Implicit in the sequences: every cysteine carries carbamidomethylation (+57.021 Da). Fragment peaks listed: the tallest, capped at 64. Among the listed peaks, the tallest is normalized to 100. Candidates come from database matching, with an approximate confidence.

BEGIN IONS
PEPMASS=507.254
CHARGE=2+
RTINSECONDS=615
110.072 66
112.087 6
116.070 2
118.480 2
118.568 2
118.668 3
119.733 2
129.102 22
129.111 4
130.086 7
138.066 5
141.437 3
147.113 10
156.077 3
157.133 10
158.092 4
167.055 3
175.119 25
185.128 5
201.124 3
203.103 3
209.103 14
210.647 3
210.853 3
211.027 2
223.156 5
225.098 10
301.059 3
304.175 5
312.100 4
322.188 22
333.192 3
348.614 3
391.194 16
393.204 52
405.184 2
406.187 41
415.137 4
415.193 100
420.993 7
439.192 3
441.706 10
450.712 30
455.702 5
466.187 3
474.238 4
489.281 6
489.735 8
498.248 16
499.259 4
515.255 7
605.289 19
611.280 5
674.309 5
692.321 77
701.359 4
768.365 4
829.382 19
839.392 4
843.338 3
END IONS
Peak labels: 175.12 [y1]; 391.19 [y3]; 605.29 [y5]; 692.32 [y6]; 829.38 [y7]; 415.19 [y7++]; 450.71 [y8++]; 185.13 [b2]; 322.19 [b3]; 839.39 [b8]; 158.09 [y1-NH3]; 674.31 [y6-H2O]; 406.19 [y7-H2O++]; 441.71 [y8-H2O++]; 304.18 [b3-H2O]; 157.13 [a2]; 498.25 [parent-H2O++]; 209.10 [internal-AH]; 225.10 [internal-HS]; 439.19 [internal-HSVD]; 110.07 [H immonium]; 112.09 [R-NH3 immonium]
Peptide matches:
1. LAHSVDSER | near certain, 99%
PTMs: none | Monoisotopic mass: 1012.4938 Da | Explained intensity: 70% | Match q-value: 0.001 | Organism: Marchantia polymorpha | Neutral mass: 1012.493 Da | Residues the ladder does not order: V5-D6, S7-E8

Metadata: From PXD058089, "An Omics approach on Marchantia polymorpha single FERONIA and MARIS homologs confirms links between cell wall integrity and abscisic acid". This one is from Marchantia polymorpha. Sample conditions: run type: fraction series; material: thallus with rhizoids; pooled conditions: Tak-1, Tak-2, Mpfer-1, Mpmri-1; extract: strong cation exchange fractionation; fraction: SCX fraction 8. The protease used was trypsin. Fragmentation was carried out by HCD, with Q Exactive Plus as the instrument.